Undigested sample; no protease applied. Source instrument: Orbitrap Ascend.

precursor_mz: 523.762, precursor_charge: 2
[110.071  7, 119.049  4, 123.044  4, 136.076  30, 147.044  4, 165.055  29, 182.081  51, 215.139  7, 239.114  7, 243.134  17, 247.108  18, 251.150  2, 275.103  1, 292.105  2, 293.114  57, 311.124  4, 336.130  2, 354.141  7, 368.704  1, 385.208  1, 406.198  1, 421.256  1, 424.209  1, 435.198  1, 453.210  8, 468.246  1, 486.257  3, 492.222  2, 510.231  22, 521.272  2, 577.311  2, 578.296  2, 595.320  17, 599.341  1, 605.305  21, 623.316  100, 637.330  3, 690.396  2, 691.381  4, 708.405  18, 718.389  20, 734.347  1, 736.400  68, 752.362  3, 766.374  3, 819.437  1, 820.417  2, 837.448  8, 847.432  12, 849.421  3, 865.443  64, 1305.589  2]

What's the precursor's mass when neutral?
The m/z less the proton mass (1.00728), all multiplied by 2, is 1045.509 Da.

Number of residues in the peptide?
9 amino acid residues.

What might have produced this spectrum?
* HTDVGLLEY [99%]

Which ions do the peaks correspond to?
immonium H (110.071); immonium Y (136.076); y1 (182.081); internal LE-CO (215.139); b2 (239.114); internal LE (243.134); y2-H2O (293.114); y2 (311.124); b3-H2O (336.130); b3 (354.141); b7 2+ (368.704); internal DVGL (385.208); y3-H2O (406.198); y3 (424.209); b4-H2O (435.198); b4 (453.210); b5-H2O (492.222); b5 (510.231); a6 (595.320); b6-H2O (605.305); b6 (623.316); a7 (708.405); b7-H2O (718.389); b7 (736.400); a8 (837.448); b8-H2O (847.432); b8 (865.443)

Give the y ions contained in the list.
y1, y2 and y3.

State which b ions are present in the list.
b2, b3, b4, b5, b6, b7 and b8.

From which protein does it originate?
Nuclear receptor corepressor 2 (NCOR2, Q9Y618), residues 34 to 42.